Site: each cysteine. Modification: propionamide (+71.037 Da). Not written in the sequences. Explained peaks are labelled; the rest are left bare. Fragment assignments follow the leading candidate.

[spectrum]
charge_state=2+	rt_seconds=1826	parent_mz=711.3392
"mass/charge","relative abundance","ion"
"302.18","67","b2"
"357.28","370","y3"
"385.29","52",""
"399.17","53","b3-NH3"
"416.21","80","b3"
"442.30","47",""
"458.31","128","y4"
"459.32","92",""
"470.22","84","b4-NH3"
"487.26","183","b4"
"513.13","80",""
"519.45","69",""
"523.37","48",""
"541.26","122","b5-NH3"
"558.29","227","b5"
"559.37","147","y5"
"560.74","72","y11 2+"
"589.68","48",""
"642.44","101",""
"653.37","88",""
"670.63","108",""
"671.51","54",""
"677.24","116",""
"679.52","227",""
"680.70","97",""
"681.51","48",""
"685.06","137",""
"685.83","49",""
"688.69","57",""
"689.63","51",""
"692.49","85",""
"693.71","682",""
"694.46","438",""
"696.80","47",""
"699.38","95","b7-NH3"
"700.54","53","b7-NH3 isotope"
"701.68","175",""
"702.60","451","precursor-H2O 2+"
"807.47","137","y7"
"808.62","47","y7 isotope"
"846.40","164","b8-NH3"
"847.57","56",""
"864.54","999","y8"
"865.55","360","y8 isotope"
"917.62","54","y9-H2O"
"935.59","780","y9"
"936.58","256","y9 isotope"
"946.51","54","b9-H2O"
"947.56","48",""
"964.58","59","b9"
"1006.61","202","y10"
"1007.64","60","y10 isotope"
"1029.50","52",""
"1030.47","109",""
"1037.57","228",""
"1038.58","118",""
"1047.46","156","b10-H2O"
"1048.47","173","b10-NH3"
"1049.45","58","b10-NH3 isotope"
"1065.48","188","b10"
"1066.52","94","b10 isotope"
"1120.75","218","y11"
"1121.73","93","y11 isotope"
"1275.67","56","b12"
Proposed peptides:
1. WDNAAGTM[+15.9949]TTPLK 99%
Formula: C61H96N16O21S | Precursor mass error: -1.3 ppm | Explained intensity: 64% | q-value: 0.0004 | Neutral mass: 1420.664 Da | Order taken from the database: W1-D2, T7-M8, P11-L12

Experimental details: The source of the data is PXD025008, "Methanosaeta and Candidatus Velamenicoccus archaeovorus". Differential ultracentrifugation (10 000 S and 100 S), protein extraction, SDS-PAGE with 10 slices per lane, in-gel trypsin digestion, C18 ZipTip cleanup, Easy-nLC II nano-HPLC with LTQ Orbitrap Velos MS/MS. Experimental condition: run type: fraction series; organism: Methanosaeta and Candidatus Velamenicoccus archaeovorus (enrichment culture); material: cells; medium: methanogenic medium with limonene as carbon source; fraction: gel slice 10. Enzyme used for proteolysis: trypsin. Instrument = LTQ Orbitrap Velos; fragmentation = CID. MS2 resolution: low (0.5 m/z tolerance).